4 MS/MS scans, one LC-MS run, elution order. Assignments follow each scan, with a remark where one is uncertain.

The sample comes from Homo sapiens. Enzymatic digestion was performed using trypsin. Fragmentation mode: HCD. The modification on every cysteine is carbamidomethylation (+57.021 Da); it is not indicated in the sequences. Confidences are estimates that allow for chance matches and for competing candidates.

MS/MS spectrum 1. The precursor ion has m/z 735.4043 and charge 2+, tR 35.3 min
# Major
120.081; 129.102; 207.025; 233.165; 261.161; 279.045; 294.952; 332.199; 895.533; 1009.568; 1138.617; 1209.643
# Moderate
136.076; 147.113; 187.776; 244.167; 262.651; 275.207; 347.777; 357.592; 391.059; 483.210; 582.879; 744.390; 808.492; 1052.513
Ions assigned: [(120.081, "imm(F)"), (129.102, "y1-H2O"), (136.076, "imm(Y)"), (147.113, "y1"), (233.165, "a2"), (261.161, "b2"), (275.207, "y2"), (332.199, "b3"), (808.492, "y7"), (895.533, "y8"), (1009.568, "y9"), (1138.617, "y10"), (1209.643, "y11")]
Putative peptide: FLAENSASVYIKK (secure)
Monoisotopic mass: 1468.7926 Da; Precursor error: +1.0 ppm; Source protein: Cullin-3 (CUL3, Q13618); Observed mass: 1468.794 Da

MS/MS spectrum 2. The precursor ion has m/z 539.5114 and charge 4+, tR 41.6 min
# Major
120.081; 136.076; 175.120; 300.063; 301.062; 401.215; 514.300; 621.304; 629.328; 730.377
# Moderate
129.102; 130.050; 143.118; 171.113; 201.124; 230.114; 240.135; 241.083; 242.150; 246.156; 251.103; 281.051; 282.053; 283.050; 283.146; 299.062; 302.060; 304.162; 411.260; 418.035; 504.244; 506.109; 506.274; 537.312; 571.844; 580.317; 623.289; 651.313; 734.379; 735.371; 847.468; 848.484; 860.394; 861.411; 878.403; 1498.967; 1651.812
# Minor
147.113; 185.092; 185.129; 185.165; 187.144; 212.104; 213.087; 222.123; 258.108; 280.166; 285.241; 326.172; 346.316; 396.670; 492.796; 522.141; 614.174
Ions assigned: [(120.081, "imm(F)"), (136.076, "imm(Y)"), (175.120, "y1"), (230.114, "QE-CO internal"), (240.135, "b2-H2O"), (242.150, "IQ internal"), (258.108, "QE internal"), (304.162, "y2"), (326.172, "DIP internal"), (401.215, "y3"), (504.244, "b4-H2O"), (514.300, "y4"), (629.328, "y5"), (651.313, "b5-H2O"), (730.377, "y6")]
Putative peptide: EKYTFEEIQQETDIPER (probable)
Monoisotopic mass: 2154.0117 Da; Precursor error: +2.2 ppm; Source protein: Cullin-3 (CUL3, Q13618); Observed mass: 2154.016 Da

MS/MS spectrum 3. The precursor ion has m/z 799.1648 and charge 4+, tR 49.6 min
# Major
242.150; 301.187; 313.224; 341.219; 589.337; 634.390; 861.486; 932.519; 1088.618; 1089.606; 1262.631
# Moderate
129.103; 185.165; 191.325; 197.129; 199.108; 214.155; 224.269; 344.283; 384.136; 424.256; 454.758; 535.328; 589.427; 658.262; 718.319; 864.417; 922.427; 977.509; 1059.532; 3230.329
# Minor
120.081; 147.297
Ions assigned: [(120.081, "imm(F)"), (129.103, "y1-H2O"), (214.155, "a3"), (242.150, "b3"), (301.187, "y3"), (313.224, "a4"), (341.219, "b4"), (861.486, "y8"), (864.417, "b9"), (932.519, "y9"), (977.509, "b10"), (1088.618, "y11"), (1262.631, "b13")]
Putative peptide: AGLVDVDGHLVGEPEGQNFGLGVAPFSTKPGK with an M+1 precursor (favoured); AGLVDVDGHLVGEPEGQN(deam)FGLGVAPFSTKPGK (outside chance); AGLVDVDGHLVGEPEGQ(deam)NFGLGVAPFSTKPGK (outside chance)
Source protein: Kinesin-like protein KIF9 (KIF9, Q9HAQ2); Observed mass: 3192.630 Da (M+1 peak)

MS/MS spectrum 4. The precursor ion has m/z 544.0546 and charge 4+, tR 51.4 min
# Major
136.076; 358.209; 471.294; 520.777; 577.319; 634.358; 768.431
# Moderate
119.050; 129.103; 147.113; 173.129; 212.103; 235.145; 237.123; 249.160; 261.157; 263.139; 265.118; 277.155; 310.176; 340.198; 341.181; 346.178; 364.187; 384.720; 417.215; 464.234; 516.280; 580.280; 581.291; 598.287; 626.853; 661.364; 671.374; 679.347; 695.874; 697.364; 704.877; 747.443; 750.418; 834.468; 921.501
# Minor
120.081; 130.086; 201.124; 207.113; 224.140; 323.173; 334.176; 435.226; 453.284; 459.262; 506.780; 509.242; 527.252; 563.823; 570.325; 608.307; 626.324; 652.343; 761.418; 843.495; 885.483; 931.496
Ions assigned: [(120.081, "imm(F)"), (129.103, "y1-H2O"), (130.086, "y1-NH3"), (136.076, "imm(Y)"), (147.113, "y1"), (173.129, "SL-CO internal"), (201.124, "SL internal"), (212.103, "PN internal"), (249.160, "LY-CO internal"), (261.157, "y2"), (277.155, "LY internal"), (310.176, "b5++"), (340.198, "y3-H2O"), (341.181, "y3-NH3"), (346.178, "SLY-H2O internal"), (358.209, "y3"), (364.187, "SLY internal"), (453.284, "y4-H2O"), (464.234, "b8++"), (471.294, "y4"), (520.777, "b9++"), (577.319, "b10++"), (626.853, "b11++"), (634.358, "y5"), (661.364, "b12-H2O++"), (704.877, "b13-H2O++"), (747.443, "y6"), (761.418, "b14-H2O++"), (834.468, "y7"), (921.501, "y8")]
Putative peptide: RFPAFGHNLLVSSLYLPNK (secure)
Monoisotopic mass: 2172.1844 Da; Precursor error: +2.3 ppm; Source protein: Kelch-like protein 42 (KLHL42, Q9P2K6); Observed mass: 2172.189 Da